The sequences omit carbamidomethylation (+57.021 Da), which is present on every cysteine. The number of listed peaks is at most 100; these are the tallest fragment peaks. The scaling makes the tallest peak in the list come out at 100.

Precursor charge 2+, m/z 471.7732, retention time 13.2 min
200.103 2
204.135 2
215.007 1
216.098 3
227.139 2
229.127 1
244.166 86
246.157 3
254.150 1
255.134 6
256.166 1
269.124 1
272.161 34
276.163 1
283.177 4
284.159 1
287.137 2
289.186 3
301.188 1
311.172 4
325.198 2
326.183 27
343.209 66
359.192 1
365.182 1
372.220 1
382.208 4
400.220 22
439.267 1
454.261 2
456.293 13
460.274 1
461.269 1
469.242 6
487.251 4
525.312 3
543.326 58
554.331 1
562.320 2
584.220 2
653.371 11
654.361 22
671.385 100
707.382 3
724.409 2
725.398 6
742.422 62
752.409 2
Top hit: K[Lactyl]AQSIPAR
Confidence: very likely, 90%
Alternatives: n/a
Formula: C40H71N13O13 | Precursor mass error: +2.6 ppm | Explained intensity: 94% | From protein: Craniofacial development protein 1 (CFDP1, Q9UEE9) | Location: 54-61 | Taxon: Homo sapiens | Neutral mass: 941.532 Da | Order not fixed by the main ion series: A7-R8
What each peak is:
y2	246.157
y3	343.209
y4	456.293
y5	543.326
y6	671.385
y7	742.422
b2	272.161
b3	400.220
b4	487.251
y2-NH3	229.127
y3-H2O	325.198
y3-NH3	326.183
y4-NH3	439.267
y5-H2O	525.312
y6-H2O	653.371
y6-NH3	654.361
y7-H2O	724.409
y7-NH3	725.398
b2-H2O	254.150
b2-NH3	255.134
b3-H2O	382.208
b4-H2O	469.242
a2	244.166
a3	372.220
int. AQ	200.103
int. QS	216.098
int. AQS-H2O	269.124
int. AQS	287.137

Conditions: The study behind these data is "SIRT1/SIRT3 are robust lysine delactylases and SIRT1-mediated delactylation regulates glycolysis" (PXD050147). This one is from Homo sapiens. Conditions of this sample: strain: HepG2; material: cells; health: hepatoblastoma; genotype: wild type; extract: lysine lactylation peptide enrichment (pan anti-Kla). The digest was prepared with trypsin. Measured on Q Exactive HF (HCD).